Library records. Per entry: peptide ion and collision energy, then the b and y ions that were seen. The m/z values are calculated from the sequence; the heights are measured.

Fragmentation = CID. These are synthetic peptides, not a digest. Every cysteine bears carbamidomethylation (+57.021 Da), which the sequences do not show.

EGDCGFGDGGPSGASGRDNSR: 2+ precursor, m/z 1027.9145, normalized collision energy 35
[302.098:1][b3]  [376.194:14][y3]  [491.221:3][y4]  [519.150:1][b5]  [552.263:1][y11(2+)]
[609.284:100][y13(2+)]  [647.322:1][y5]  [666.219:2][b6]  [666.798:2][y14(2+)]  [695.309:2][y15(2+)]
[704.343:1][y6]  [723.240:1][b7]  [791.375:1][y7]  [797.354:1][y17(2+)]  [838.267:23][b8]
[840.321:1][b18(2+)]  [862.413:1][y8]  [877.369:77][y18(2+)]  [895.289:1][b9]  [919.434:1][y9]
[940.859:1][b20(2+)]  [952.310:1][b10]  [963.393:26][y20(2+)]  [1049.363:1][b11]  [1103.519:1][y11]
[1160.540:1][y12]  [1193.416:1][b13]  [1217.562:54][y13]  [1264.453:1][b14]  [1332.589:1][y14]
[1408.507:1][b16]  [1536.679:1][y16]  [1564.608:2][b17]  [1679.635:8][b18]  [1753.731:1][y18]
[1880.710:1][b20]

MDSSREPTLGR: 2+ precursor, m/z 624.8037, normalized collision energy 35
[232.140:1][y2]  [247.075:1][b2]  [272.166:1][y5(2+)]  [289.124:1][b5(2+)]  [334.107:1][b3]
[345.224:1][y3]  [353.645:1][b6(2+)]  [402.171:1][b7(2+)]  [421.139:1][b4]  [446.272:1][y4]
[458.254:1][y8(2+)]  [501.770:100][y9(2+)]  [543.325:18][y5]  [559.283:1][y10(2+)]  [577.240:4][b5]
[672.367:5][y6]  [706.282:9][b6]  [803.335:1][b7]  [828.469:1][y7]  [904.383:1][b8]
[915.501:1][y8]  [1017.467:2][b9]  [1074.488:3][b10]

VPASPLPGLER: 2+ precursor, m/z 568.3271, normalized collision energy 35
[175.119:3][y1]  [197.128:5][b2]  [268.166:7][b3]  [286.164:2][y5(2+)]  [304.162:2][y2]
[355.198:23][b4]  [391.232:6][y7(2+)]  [417.246:2][y3]  [434.748:7][y8(2+)]  [452.250:1][b5]
[470.267:1][y9(2+)]  [474.267:5][y4]  [518.793:90][y10(2+)]  [571.320:5][y5]  [662.387:1][b7]
[684.404:5][y6]  [719.409:1][b8]  [781.457:100][y7]  [832.493:2][b9]  [868.489:26][y8]
[939.526:30][y9]  [961.535:5][b10]  [1036.579:2][y10]

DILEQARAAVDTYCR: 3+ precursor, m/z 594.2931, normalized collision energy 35
[175.119:1][y1]  [229.118:11][b2]  [300.134:1][y4(2+)]  [335.150:5][y2]  [342.202:5][b3]
[357.647:2][y5(2+)]  [407.182:5][y6(2+)]  [413.725:6][b7(2+)]  [442.700:3][y7(2+)]  [449.243:13][b8(2+)]
[471.245:12][b4]  [478.219:6][y8(2+)]  [484.762:54][b9(2+)]  [498.213:15][y3]  [534.296:40][b10(2+)]
[556.269:7][y9(2+)]  [599.261:6][y4]  [599.304:6][b5]  [642.333:14][b12(2+)]  [655.817:13][y11(2+)]
[670.341:3][b6]  [714.288:45][y5]  [720.338:31][y12(2+)]  [723.865:5][b13(2+)]  [776.880:100][y13(2+)]
[803.880:5][b14(2+)]  [813.356:22][y6]  [826.442:4][b7]  [833.422:1][y14(2+)]  [884.393:2][y7]
[897.479:5][b8]  [955.430:4][y8]  [968.516:16][b9]  [1067.584:3][b10]  [1111.531:1][y9]
[1182.568:1][y10]  [1182.611:1][b11]  [1283.659:1][b12]

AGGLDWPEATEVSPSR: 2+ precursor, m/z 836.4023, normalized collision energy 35
[262.151:1][y2]  [299.171:1][b4]  [359.204:8][y3]  [414.198:5][b5]  [423.719:1][y8(2+)]
[446.236:22][y4]  [488.241:1][y9(2+)]  [536.767:2][y10(2+)]  [545.304:6][y5]  [600.278:28][b6]
[629.807:12][y11(2+)]  [674.347:7][y6]  [687.320:1][y12(2+)]  [697.330:1][b7]  [772.373:5][y14(2+)]
[775.394:11][y7]  [800.884:2][y15(2+)]  [846.432:4][y8]  [897.410:5][b9]  [975.474:4][y9]
[998.458:3][b10]  [1072.527:100][y10]  [1127.500:5][b11]  [1226.569:17][b12]  [1258.606:14][y11]
[1313.601:11][b13]  [1373.633:6][y12]  [1410.654:1][b14]  [1486.717:1][y13]  [1497.686:1][b15]
[1543.739:1][y14]  [1600.760:1][y15]

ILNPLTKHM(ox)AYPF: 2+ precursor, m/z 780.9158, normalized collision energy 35
[227.175:2][b2]  [263.139:47][y2]  [341.218:10][b3]  [391.171:1][y6(2+)]  [426.202:11][y3]
[438.271:2][b4]  [455.218:2][y7(2+)]  [459.282:1][b8(2+)]  [497.239:1][y4]  [532.800:3][b9(2+)]
[551.355:3][b5]  [562.284:7][y9(2+)]  [568.318:5][b10(2+)]  [610.810:32][y10(2+)]  [644.275:2][y5]
[649.850:83][b11(2+)]  [652.403:8][b6]  [667.832:37][y11(2+)]  [698.376:23][b12(2+)]  [724.374:17][y12(2+)]
[909.429:8][y7]  [917.557:1][b8]  [1010.476:11][y8]  [1064.592:6][b9]  [1123.560:2][y9]
[1135.629:17][b10]  [1220.613:23][y10]  [1298.693:100][b11]  [1334.656:2][y11]  [1447.740:1][y12]

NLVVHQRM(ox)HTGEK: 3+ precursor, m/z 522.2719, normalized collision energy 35
[228.134:11][b2]  [276.155:2][y2]  [282.169:1][b5(2+)]  [327.203:15][b3]  [424.248:9][b7(2+)]
[426.271:34][b4]  [434.225:2][y4]  [437.714:1][y7(2+)]  [501.743:33][y8(2+)]  [563.330:5][b5]
[566.296:2][b9(2+)]  [570.272:31][y9(2+)]  [571.283:3][y5]  [619.807:52][y10(2+)]  [669.341:100][y11(2+)]
[709.852:17][b12(2+)]  [718.319:8][y6]  [725.883:1][y12(2+)]

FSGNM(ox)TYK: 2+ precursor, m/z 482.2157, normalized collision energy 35
[147.113:2][y1]  [235.108:24][b2]  [279.633:1][y4(2+)]  [292.129:1][b3]  [310.176:4][y2]
[336.655:1][y5(2+)]  [365.165:2][y6(2+)]  [406.172:2][b4]  [408.681:5][y7(2+)]  [411.224:6][y3]
[553.208:1][b5]  [558.259:4][y4]  [654.255:2][b6]  [672.302:5][y5]  [729.324:100][y6]
[816.356:34][y7]  [817.319:14][b7]

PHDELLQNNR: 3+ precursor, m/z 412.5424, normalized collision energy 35
[145.085:1][y2(2+)]  [175.119:1][y1]  [202.106:1][y3(2+)]  [235.119:1][b2]  [240.098:1][b4(2+)]
[266.135:29][y4(2+)]  [289.162:5][y2]  [296.640:7][b5(2+)]  [322.677:25][y5(2+)]  [350.146:1][b3]
[353.182:100][b6(2+)]  [379.219:3][y6(2+)]  [403.205:72][y3]  [417.211:2][b7(2+)]  [443.741:1][y7(2+)]
[474.233:7][b8(2+)]  [479.188:8][b4]  [501.254:1][y8(2+)]  [531.254:98][b9(2+)]  [531.263:98][y4]
[592.273:67][b5]  [644.347:5][y5]  [705.357:20][b6]  [833.415:1][b7]

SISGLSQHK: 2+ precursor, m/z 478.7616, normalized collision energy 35
[147.113:3][y1]  [201.123:16][b2]  [250.135:1][y4(2+)]  [284.172:5][y2]  [288.155:5][b3]
[335.188:3][y6(2+)]  [345.177:2][b4]  [378.704:89][y7(2+)]  [412.230:5][y3]  [435.246:6][y8(2+)]
[458.261:5][b5]  [499.262:23][y4]  [545.293:2][b6]  [612.346:5][y5]  [669.368:18][y6]
[673.352:2][b7]  [756.400:100][y7]  [810.410:9][b8]  [869.484:1][y8]

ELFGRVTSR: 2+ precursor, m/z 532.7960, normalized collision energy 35
[175.119:9][y1]  [243.134:6][b2]  [262.151:5][y2]  [302.166:1][b5(2+)]  [309.688:1][y5(2+)]
[338.198:3][y6(2+)]  [363.199:13][y3]  [390.202:1][b3]  [411.733:10][y7(2+)]  [447.224:1][b4]
[462.267:25][y4]  [468.275:100][y8(2+)]  [603.325:6][b5]  [618.368:1][y5]  [675.390:2][y6]
[702.393:2][b6]  [803.441:4][b7]  [822.458:2][y7]  [890.473:10][b8]  [935.542:1][y8]

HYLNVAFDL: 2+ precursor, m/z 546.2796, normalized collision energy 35
[247.129:35][y2]  [301.130:1][b2]  [314.166:17][b5(2+)]  [349.685:8][b6(2+)]  [394.197:21][y3]
[414.214:5][b3]  [423.219:26][b7(2+)]  [465.234:19][y4]  [480.732:100][b8(2+)]  [528.257:98][b4]
[564.303:5][y5]  [627.325:25][b5]  [678.346:2][y6]  [698.362:49][b6]  [791.430:1][y7]
[845.430:69][b7]  [960.457:40][b8]

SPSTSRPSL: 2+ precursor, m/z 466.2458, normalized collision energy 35
[132.102:1][y1]  [185.092:54][b2]  [219.134:2][y2]  [236.648:1][y4(2+)]  [272.124:8][b3]
[280.164:1][y5(2+)]  [308.656:2][b6(2+)]  [316.187:34][y3]  [330.687:1][y6(2+)]  [357.182:14][b7(2+)]
[373.172:9][b4]  [374.203:22][y7(2+)]  [400.698:15][b8(2+)]  [422.730:94][y8(2+)]  [460.204:1][b5]
[472.288:12][y4]  [559.320:77][y5]  [616.305:44][b6]  [660.367:45][y6]  [713.358:1][b7]
[747.400:100][y7]  [800.390:3][b8]  [844.452:3][y8]